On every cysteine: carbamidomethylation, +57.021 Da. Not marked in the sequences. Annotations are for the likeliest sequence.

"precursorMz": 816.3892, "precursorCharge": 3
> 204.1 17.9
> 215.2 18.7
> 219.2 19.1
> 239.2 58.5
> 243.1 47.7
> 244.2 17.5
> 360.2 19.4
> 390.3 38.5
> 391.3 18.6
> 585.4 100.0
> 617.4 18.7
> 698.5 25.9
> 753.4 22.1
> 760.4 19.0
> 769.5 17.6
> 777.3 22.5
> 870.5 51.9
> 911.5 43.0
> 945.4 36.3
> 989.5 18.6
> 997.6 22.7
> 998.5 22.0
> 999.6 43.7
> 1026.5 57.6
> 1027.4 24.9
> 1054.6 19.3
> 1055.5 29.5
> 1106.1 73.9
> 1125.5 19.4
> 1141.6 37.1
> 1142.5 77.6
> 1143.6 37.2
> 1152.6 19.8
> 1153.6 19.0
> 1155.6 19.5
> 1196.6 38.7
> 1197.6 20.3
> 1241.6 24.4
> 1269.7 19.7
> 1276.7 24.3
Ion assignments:
  360.2 y3
  753.4 y6
  911.5 y8
  1026.5 y9
  1125.5 y10
  1196.6 y11
  989.5 b10
  1152.6 b11
  617.4 b12-H2O++
  1027.4 y9 iso1
  1197.6 y11 iso1
Best match: IAQALSYGANYVAVDGTYDDANR, probability 0.90
Mods: none
Monoisotopic mass: 2446.1401 Da
Intensity explained: 24%
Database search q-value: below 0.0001
Source protein: Threonine synthase (Nmar_1549, A9A4Z1)
Protein's organism: Nitrosopumilus maritimus

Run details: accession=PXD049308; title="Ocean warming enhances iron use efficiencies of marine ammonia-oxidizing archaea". The material is from Nitrosopumilus maritimus SCM1. Recorded for this sample: strain: SCM1; material: whole cells; medium: trace metal clean medium with 1 mM ammonia. The peptides result from digestion with trypsin. Measurements were performed with Orbitrap Fusion as the instrument. The fragment scans are low resolution (about ±0.5 m/z).